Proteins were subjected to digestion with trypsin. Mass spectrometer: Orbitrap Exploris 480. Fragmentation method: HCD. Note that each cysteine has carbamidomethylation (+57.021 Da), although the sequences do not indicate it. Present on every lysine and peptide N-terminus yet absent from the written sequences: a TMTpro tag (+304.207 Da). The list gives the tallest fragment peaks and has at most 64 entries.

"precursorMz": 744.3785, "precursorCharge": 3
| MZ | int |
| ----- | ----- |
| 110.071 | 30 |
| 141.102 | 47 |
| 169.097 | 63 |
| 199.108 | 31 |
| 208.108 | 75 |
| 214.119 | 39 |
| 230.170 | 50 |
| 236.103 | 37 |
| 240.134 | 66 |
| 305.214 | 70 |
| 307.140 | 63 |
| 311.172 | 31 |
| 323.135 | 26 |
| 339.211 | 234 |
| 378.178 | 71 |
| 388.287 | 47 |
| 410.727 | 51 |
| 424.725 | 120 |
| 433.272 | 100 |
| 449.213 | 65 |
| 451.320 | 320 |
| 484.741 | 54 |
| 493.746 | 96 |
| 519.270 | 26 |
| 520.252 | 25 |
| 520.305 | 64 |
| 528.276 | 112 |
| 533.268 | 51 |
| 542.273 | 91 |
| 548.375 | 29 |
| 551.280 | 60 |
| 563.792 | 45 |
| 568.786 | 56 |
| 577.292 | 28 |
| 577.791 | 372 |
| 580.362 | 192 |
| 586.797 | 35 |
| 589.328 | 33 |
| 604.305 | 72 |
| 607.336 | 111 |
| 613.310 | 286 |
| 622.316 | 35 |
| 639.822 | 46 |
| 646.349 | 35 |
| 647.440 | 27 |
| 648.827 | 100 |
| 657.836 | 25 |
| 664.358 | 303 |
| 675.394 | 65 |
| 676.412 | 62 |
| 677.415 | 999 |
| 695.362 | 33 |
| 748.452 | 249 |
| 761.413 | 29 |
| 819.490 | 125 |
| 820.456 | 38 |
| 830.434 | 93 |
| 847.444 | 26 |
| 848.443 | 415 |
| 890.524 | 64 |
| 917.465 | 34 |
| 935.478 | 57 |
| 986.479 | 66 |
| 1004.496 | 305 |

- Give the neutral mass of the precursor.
  Computed: 2230.114 Da. Method: (m/z − 1.00728) × 3.

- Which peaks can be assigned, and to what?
  451.320 y1, 580.362 y2, 677.415 y3, 339.211 y3(2+), 748.452 y4, 819.490 y5, 890.524 y6, 648.827 y10(2+), 433.272 b1, 520.305 b2, 607.336 b3, 664.358 b4, 761.413 b5, 848.443 b6, 935.478 b7, 639.822 y10-H2O(2+), 589.328 b3-H2O, 646.349 b4-H2O, 830.434 b6-H2O, 917.465 b7-H2O, 1004.496 b8-H3PO4, 141.102 int PA-CO, 169.097 int PA, 214.119 int AAA, 240.134 int PAA, 311.172 int PAAA, 305.214 whole tag

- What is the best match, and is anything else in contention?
  QSSGPSSS[+79.9663]PAAAAAPEK
Posterior probability: 99%